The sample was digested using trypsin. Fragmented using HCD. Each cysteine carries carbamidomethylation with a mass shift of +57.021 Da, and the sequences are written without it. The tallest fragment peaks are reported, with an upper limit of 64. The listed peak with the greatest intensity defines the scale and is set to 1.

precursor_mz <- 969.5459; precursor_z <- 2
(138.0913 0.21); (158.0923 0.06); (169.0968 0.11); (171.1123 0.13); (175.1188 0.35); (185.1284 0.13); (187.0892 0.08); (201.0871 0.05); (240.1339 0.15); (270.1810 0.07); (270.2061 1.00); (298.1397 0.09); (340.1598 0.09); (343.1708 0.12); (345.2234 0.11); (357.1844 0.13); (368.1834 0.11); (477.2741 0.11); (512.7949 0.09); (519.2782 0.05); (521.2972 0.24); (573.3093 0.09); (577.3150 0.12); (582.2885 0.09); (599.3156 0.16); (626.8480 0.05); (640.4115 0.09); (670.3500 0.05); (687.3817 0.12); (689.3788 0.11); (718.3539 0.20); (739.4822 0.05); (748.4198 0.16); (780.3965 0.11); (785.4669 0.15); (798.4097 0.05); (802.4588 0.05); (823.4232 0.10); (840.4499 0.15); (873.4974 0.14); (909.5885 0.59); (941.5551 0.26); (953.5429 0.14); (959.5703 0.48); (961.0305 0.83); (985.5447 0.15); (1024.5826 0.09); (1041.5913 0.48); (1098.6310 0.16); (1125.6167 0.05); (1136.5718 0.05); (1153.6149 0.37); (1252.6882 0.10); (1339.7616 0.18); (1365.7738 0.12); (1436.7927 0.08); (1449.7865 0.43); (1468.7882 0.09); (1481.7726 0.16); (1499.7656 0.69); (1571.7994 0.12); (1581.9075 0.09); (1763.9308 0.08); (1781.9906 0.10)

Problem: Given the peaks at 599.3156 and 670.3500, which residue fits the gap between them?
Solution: Taking the difference yields 71.0344, in agreement with alanine (A), residue mass 71.0371.

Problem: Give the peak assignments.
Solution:
y1	175.1188
y6	573.3093
y8	785.4669
y10	985.5447
y11	1098.6310
y13	1339.7616
y14	1468.7882
y15	1581.9075
y17	1781.9906
b3	357.1844
b5	599.3156
b6	670.3500
b7	840.4499
b8	953.5429
b9	1024.5826
b9^2	512.7949
b10	1153.6149
b10^2	577.3150
b11	1252.6882
b11^2	626.8480
b12	1365.7738
b13	1436.7927
b17	1763.9308
y1-17	158.0923
y3-17	343.1708
b3-17	340.1598
b5-17	582.2885
b7-17	823.4232
b17-18^2	873.4974
p-17^2	961.0305

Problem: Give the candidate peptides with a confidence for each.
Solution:
  RAELEAK(ac)LAEVLAAANAR	probable, 90%

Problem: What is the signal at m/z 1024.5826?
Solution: The peak at m/z 1024.5826 is b9: the first 9 residues (RAELEAKLA), charge 1+.

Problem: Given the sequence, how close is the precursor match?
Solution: theoretical_mz=969.5420; error=+4.0 ppm.

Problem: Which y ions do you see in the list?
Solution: y1, y6, y8, y10, y11, y13, y14, y15 and y17.